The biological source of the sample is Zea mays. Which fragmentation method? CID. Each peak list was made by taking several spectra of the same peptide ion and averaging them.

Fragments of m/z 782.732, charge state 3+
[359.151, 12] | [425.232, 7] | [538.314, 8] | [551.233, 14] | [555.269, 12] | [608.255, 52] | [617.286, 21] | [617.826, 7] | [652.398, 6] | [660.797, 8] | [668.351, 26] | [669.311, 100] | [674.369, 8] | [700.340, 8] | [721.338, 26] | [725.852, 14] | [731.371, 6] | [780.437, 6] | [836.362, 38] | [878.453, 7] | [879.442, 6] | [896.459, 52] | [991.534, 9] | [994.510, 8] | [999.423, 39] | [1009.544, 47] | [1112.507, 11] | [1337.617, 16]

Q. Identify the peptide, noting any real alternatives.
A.
- TQEPVIDILPQLYDIGSSDSR: 99%

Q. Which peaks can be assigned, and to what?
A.
b_3: 359.151
int PVID: 425.232
int PVIDI: 538.314
y_5: 551.233
b_5: 555.269
y_6: 608.255
int PQLYD: 617.286
y_12-NH3^2: 660.797
b_6: 668.351
y_12^2: 669.311
y_7: 721.338
y_13^2: 725.852
y_8: 836.362
b_8-H2O: 878.453
b_8-H2O iso1: 879.442
b_8: 896.459
b_9-H2O: 991.534
y_18^2: 994.510
y_9: 999.423
b_9: 1009.544
y_10: 1112.507
y_12: 1337.617

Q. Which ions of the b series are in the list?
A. b3, b5, b6, b8 and b9.

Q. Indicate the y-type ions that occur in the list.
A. y5, y6, y7, y8, y9, y10, y12, y13 and y18.

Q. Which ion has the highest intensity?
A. You are looking at y_12^2 at m/z 669.311, which corresponds to the last 12 residues (PQLYDIGSSDSR), charge 2+.